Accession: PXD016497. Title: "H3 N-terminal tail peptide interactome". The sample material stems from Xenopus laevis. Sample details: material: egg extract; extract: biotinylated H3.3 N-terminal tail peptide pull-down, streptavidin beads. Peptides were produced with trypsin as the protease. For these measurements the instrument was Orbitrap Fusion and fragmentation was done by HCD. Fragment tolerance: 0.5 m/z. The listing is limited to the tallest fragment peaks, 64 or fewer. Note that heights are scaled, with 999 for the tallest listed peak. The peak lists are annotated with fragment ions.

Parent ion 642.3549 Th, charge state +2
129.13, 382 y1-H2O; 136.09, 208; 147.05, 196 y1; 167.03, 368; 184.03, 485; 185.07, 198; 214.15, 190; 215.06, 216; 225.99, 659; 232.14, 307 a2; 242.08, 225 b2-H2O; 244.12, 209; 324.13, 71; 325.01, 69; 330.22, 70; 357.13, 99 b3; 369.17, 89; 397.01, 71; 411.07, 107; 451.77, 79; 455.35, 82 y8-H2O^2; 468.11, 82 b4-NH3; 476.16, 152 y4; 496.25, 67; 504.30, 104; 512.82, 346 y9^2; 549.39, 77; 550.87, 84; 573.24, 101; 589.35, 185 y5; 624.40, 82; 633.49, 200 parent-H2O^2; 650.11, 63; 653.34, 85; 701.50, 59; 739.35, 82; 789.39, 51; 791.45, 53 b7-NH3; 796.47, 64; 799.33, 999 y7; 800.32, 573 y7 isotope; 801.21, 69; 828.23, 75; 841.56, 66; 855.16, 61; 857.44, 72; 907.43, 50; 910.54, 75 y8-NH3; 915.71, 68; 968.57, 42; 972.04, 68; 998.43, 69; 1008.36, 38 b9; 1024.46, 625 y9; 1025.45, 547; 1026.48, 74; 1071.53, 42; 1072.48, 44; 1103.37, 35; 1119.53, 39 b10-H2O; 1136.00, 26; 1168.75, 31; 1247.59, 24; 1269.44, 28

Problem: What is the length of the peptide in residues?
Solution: It contains 11 residues.

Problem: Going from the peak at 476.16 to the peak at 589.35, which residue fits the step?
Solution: The gap comes to 113.19. The residue that fits is leucine or isoleucine (L/I), residue mass 113.08.

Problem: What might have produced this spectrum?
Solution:
1. QMPQPLLSLEK: firm

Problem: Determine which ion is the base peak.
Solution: The peak at m/z 799.33 is assigned to y7, which represents the last 7 residues (PLLSLEK), charge 1+.